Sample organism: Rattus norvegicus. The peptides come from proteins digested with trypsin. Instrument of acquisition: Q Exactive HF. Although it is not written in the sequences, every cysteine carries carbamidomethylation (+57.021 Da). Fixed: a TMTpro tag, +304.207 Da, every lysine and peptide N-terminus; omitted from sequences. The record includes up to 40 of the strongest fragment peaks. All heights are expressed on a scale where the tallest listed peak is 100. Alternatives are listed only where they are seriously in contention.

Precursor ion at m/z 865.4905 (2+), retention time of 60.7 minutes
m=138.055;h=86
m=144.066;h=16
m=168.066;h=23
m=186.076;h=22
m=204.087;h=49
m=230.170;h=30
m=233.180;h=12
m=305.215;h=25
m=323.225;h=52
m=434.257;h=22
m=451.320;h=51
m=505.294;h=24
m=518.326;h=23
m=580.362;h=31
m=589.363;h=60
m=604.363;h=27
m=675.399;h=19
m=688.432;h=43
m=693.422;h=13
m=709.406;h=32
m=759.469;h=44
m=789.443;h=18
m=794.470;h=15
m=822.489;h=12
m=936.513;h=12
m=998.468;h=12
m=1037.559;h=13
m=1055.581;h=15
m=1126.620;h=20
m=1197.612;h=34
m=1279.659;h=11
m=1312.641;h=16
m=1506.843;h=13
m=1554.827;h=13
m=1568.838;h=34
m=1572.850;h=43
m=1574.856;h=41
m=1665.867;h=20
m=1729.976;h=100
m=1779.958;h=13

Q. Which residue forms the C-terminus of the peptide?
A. K (lysine).

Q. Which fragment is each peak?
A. y1 +K 451.320; y3 +NQ 693.422; y4 +T 794.470; y6 +NF 1055.581; y7 +A 1126.620; b1 +E 434.257; b2 +A 505.294; b3 +V 604.363; b4 +A 675.399; b5 +N 789.443; b6 +F 936.513; b7 +T 1037.559; b9 +NQ 1279.659; prec 1729.976; whole tag 305.215

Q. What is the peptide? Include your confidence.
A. EAVANFTNQK - 0.99

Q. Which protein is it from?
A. non-specific serine/threonine protein kinase (Bmp2k, A0A8I6GK59), residues 586 to 595.